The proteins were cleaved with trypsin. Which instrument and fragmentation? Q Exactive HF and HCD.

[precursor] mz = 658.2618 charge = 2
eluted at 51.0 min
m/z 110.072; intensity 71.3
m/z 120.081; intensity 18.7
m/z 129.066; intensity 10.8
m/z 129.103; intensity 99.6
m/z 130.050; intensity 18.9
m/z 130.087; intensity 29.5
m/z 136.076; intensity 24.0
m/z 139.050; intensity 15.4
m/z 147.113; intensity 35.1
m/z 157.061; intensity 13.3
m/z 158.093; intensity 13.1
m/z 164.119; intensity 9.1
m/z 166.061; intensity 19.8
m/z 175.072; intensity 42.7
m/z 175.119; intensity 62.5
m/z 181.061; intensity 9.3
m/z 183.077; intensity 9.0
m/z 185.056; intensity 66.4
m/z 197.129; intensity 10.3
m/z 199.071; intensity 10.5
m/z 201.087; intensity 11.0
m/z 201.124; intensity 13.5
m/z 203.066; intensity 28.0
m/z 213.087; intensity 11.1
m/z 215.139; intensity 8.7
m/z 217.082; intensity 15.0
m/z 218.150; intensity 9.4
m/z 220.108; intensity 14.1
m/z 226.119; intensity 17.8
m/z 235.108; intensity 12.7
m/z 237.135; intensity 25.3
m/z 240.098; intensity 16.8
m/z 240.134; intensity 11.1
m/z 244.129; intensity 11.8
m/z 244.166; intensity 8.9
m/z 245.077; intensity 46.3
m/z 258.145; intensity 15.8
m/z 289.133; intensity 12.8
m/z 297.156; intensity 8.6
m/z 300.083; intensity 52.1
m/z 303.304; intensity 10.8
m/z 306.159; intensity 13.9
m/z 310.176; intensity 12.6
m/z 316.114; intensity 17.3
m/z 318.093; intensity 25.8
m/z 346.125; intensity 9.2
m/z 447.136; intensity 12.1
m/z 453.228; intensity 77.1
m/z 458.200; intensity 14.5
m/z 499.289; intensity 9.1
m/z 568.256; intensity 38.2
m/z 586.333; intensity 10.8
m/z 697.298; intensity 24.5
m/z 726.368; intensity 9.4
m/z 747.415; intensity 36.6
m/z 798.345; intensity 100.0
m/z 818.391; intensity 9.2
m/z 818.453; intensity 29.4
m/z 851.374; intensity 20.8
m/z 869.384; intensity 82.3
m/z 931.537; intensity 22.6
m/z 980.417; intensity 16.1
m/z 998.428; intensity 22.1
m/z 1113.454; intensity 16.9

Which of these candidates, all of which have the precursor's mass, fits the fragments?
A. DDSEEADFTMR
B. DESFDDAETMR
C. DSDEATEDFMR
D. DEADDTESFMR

C fits best. For the b and y ions, the match counts are 6 for A, 3 for B, 12 for C and 5 for D.

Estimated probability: 99%
Fragment annotation: 175.12 (y1), 306.16 (y2), 453.23 (y3), 568.26 (y4), 697.30 (y5), 798.35 (y6), 869.38 (y7), 998.43 (y8), 1113.45 (y9), 203.07 (b2), 318.09 (b3), 447.14 (b4), 158.09 (y1-NH3), 289.13 (y2-NH3), 851.37 (y7-H2O), 980.42 (y8-H2O), 185.06 (b2-H2O), 300.08 (b3-H2O), 175.07 (a2), 183.08 (internal EA-H2O), 201.09 (internal EA), 217.08 (internal DE-CO), 245.08 (internal DE), 316.11 (internal DEA), 346.13 (internal TED), 120.08 (Imm-F)